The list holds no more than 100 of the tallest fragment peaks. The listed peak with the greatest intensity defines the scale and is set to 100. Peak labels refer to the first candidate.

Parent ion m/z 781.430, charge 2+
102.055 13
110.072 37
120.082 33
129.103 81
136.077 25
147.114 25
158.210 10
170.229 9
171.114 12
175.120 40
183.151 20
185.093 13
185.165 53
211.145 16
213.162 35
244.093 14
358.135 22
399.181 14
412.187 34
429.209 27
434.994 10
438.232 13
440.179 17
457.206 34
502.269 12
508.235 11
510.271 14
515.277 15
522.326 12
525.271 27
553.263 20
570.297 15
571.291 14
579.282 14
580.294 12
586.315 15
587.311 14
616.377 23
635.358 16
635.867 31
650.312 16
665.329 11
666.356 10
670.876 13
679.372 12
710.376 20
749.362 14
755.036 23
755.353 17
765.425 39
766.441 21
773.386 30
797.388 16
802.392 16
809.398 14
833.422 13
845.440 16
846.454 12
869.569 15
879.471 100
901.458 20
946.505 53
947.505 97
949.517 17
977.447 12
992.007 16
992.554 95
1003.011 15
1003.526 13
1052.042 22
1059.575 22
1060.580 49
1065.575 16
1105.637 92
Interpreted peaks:
ion	m/z
y1	175.12
y4	510.27
y7	765.43
y8	879.47
y9	992.55
y10	1105.64
b3	244.09
b4	358.14
b5	457.21
b6	570.30
b5-NH3	440.18
b6-NH3	553.26
b7-NH3	666.36
a5	429.21
immonium Y	136.08
Top candidate: AGDNVLINGVVYTAR
Probability: 0.99
Monoisotopic mass: 1560.8260 Da | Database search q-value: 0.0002 | Protein's organism: Acididesulfobacillus acetoxydans

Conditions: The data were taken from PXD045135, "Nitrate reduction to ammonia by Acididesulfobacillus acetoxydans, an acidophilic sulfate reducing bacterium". The sample is from Acididesulfobacillus acetoxydans. Sample conditions: strain: DSM 29876; material: cells; medium: anoxic basal medium with glycerol and yeast extract; time: mid-exponential phase; treatment: nitrate as electron acceptor (20 mM nitrate). Peptides were produced with trypsin as the protease. The spectra come from Orbitrap Exploris 480, and fragmentation was by HCD.